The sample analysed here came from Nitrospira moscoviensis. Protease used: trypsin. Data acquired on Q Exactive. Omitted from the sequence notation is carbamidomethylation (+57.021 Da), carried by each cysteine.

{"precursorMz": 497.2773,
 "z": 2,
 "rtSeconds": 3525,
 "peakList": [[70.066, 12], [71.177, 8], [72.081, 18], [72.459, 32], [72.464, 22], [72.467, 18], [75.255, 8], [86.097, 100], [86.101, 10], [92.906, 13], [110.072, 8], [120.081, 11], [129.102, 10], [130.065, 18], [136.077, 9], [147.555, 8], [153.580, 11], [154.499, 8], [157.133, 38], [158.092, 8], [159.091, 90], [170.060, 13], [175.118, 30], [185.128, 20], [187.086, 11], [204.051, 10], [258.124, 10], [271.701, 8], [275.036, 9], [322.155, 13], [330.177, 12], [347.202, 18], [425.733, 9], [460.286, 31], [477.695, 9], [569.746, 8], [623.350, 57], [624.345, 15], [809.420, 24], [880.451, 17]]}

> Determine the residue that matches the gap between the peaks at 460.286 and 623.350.
Gap: 163.064 | Match: tyrosine (Y) | Residue mass: 163.063

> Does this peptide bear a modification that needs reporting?
No, there is none to report.

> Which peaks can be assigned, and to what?
immonium L/I (86.10) | immonium Y (136.08) | a2 (157.13) | y1-NH3 (158.09) | immonium W (159.09) | y1 (175.12) | b2 (185.13) | internal-AW (258.12) | y3-NH3 (330.18) | y3 (347.20) | y4 (460.29) | y5 (623.35) | y6 (809.42)

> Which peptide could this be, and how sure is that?
LAWYITAR
Confidence: almost certain, 99%

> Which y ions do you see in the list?
y1, y3, y4, y5 and y6.

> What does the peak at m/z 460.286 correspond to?
m/z 460.286 represents y4, namely the last 4 residues (ITAR), charge 1+.

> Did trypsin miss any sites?
Missed sites: 0.